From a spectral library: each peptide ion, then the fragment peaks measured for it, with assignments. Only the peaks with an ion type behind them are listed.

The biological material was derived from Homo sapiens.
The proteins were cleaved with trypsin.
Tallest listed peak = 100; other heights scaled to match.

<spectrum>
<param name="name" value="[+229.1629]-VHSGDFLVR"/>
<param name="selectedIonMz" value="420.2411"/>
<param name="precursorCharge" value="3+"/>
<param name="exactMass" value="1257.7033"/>
<Mz>110.072 120.081 158.092 175.119 230.170 233.653 257.160 263.102 274.187 301.244 329.238 354.188 370.245 387.272 466.299 534.344 649.359 706.387 725.376 793.426</Mz>
<I>100 45 6 36 41 7 4 8 15 34 67 5 4 16 14 30 7 17 5 12</I>
<ion>"imm(H)" "imm(F)" "y_1-NH3" "y_1" "whole tag" "b_2^2+" "y_2-NH3" "int(DF)" "y_2" "a_1" "b_1" "b_5-H2O^2+" "y_3-NH3" "y_3" "b_2" "y_4" "y_5" "y_6" "b_5" "y_7"</ion>
</spectrum>
Chance of being right: 99%

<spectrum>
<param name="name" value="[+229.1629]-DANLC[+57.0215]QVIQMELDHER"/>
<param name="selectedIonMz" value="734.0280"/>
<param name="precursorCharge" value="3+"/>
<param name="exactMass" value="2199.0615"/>
<Mz>101.071 104.053 110.072 133.043 175.119 200.140 228.134 230.171 242.150 253.093 267.109 289.097 304.162 345.199 382.138 388.165 388.240 416.236 424.194 441.221 502.287 530.278 539.218 556.249 615.366 643.361 669.331 775.401 780.367 798.374 803.393 903.454 929.414 931.450 1030.522 1039.460 1040.453 1057.470 1153.535 1170.560 1269.630</Mz>
<I>23 2 18 40 30 6 2 7 7 6 7 21 8 8 4 4 4 13 9 70 8 100 2 8 16 76 11 11 2 13 28 8 19 41 12 6 15 15 2 15 4</I>
<ion>"imm(Q)" "imm(M)" "imm(H)" "imm(C(cam))" "y_1" "int(NL-CO)" "int(NL)" "whole tag" "int(IQ)" "int(DH)" "int(HE)" "int(C[+57.0215]Q)" "y_2" "b_1" "int(DHE)" "int(NLC[+57.0215])" "a_2" "b_2" "y_3-NH3" "y_3" "a_3" "b_3" "y_4-NH3" "y_4" "a_4" "b_4" "y_5" "a_5" "y_6-H2O" "y_6" "b_5" "a_6" "y_7" "b_6" "b_7" "y_8-H2O" "y_8-NH3" "y_8" "y_9-NH3" "y_9" "y_10"</ion>
</spectrum>
Chance of being right: 99%